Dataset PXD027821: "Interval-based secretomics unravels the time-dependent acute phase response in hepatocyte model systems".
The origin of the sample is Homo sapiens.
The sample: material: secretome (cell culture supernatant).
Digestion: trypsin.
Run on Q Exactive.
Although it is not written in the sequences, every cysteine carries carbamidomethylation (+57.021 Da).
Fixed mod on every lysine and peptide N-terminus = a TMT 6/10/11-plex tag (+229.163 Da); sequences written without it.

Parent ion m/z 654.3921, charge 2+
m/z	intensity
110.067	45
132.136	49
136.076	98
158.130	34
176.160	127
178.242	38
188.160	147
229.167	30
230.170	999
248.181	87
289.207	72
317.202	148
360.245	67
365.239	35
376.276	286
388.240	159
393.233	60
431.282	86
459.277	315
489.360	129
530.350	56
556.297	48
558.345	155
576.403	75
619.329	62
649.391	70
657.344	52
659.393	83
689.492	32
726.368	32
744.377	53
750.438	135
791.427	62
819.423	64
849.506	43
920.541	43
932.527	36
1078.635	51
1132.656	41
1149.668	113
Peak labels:
230.170 intact tag
459.277 b3
376.276 y1
388.240 b2
558.345 b4
317.202 b1
750.438 y4
489.360 y2
431.282 a3
659.393 b5
289.207 a1
649.391 y3
360.245 a2
819.423 b6
791.427 a6
530.350 a4
849.506 y5
920.541 y6
Hits:
1. SAAVTCLK [0.99]
Mods: only the fixed ones; Elemental formula: C51[13C]8H104N12[15N]2O16S; Monoisotopic mass: 1306.7685 Da; Mass error: +0.9 ppm; Protein match: Serine-protein kinase ATM (ATM, Q13315); Organism: Homo sapiens; Observed mass: 1306.770 Da